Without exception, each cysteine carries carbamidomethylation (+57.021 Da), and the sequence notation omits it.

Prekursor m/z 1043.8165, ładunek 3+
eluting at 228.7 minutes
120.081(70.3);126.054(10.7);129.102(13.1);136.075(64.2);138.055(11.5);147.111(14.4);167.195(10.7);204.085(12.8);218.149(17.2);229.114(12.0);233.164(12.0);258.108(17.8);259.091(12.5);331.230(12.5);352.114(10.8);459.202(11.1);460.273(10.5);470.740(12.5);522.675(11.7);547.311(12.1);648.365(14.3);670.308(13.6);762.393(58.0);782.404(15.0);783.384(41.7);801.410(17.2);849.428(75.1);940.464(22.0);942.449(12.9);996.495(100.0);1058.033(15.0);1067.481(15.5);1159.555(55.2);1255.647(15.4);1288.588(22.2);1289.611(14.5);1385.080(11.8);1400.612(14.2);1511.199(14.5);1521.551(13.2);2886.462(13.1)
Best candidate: QETLTNISAVNYDFDEEYFSNTSELAK selected as M+1
Estimated confidence: probable, 90%
Mods: none | Protein's organism: Homo sapiens | Neutral mass: 3128.428 Da (M+1 peak) | Stretches of unproven order: Q1-E2, T3-E16
Ion assignments: y9 (996.495), y8 (849.428), imm(F) (120.081), imm(Y) (136.075), y7 (762.393), y10 (1159.555), b7-NH3 (783.384), y11 (1288.588), b9-H2O (940.464), b2 (258.108), y2 (218.149), b7-H2O (782.404), y1 (147.111), y6 (648.365), y12-NH3 (1400.612), b6-NH3 (670.308), y1-H2O (129.102), int(EE) (259.091), y3 (331.230), y5 (547.311), y4 (460.273)

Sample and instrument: This one is from Homo sapiens. Experimental condition: fraction: 03. Digestion enzyme: trypsin. MS/MS fragmentation: HCD.